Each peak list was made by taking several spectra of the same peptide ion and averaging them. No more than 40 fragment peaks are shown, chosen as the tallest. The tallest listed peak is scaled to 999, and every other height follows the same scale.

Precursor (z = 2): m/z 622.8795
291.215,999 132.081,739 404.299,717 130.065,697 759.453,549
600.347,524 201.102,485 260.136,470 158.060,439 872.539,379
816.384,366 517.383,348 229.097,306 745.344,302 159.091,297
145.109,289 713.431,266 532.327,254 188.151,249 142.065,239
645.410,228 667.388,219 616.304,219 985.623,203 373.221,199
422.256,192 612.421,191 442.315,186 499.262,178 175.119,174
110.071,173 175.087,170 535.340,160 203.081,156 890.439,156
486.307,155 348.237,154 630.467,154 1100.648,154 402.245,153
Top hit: (+144.10)-DIINLIMLR (confidence 99%)
Mods: an iTRAQ 4-plex tag on the N-terminus; Formula: C53[13C]3H101N14[15N]O14S; Explained intensity: 30%; Residues the ladder does not order: I6-L8
Explained peaks:
- 145.109: intact tag
- 175.119: y1
- 260.136: b1
- 373.221: b2
- 486.307: b3
- 532.327: y4
- 600.347: b4
- 645.410: y5
- 713.431: b5
- 759.453: y6
- 872.539: y7
- 985.623: y8

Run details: The material is from Plasmodium falciparum. Frag. method: HCD.